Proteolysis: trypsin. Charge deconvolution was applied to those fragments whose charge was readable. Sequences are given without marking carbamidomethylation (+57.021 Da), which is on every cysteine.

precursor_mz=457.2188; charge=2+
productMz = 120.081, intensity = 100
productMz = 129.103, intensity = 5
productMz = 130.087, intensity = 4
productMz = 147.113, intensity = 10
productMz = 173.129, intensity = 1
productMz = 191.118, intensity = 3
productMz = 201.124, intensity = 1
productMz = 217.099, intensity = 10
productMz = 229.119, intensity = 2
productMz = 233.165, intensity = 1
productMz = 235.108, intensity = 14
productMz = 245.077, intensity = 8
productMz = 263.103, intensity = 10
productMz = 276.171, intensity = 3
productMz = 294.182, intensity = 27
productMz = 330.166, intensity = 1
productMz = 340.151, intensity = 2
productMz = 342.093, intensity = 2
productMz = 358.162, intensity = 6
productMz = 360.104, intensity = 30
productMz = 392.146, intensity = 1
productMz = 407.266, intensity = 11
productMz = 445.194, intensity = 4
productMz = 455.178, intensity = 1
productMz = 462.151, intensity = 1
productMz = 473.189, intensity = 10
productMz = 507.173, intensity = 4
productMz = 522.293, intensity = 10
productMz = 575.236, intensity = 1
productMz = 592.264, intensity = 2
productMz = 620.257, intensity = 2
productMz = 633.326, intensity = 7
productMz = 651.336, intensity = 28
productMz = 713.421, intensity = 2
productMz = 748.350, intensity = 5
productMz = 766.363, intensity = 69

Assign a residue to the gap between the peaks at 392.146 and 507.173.
Peak-to-peak difference 115.027; matches aspartate (D), residue mass 115.027.

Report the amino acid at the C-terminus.
K (lysine).

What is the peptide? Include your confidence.
FDEDLFK
Probability correct: 99%

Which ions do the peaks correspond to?
imm. F: 120.081
y1-H2O: 129.103
y1-NH3: 130.087
y1: 147.113
internal DL-CO: 201.124
internal DL: 229.119
a2: 235.108
internal DE: 245.077
b2: 263.103
y2-H2O: 276.171
y2: 294.182
internal EDL-H2O: 340.151
internal DED-H2O: 342.093
internal EDL: 358.162
internal DED: 360.104
b3: 392.146
y3: 407.266
internal DEDL: 473.189
b4: 507.173
y4: 522.293
a5: 592.264
b5: 620.257
y5-H2O: 633.326
y5: 651.336
y6-H2O: 748.350
y6: 766.363

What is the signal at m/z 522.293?
Identity of m/z 522.293: y4 - the last 4 residues (DLFK), charge 1+.

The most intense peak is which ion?
That peak, m/z 120.081, is imm. F: the immonium ion of phenylalanine.

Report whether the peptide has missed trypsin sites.
There are none.

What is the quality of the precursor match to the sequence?
The error is +0.2 ppm, given a calculated m/z of 457.2187.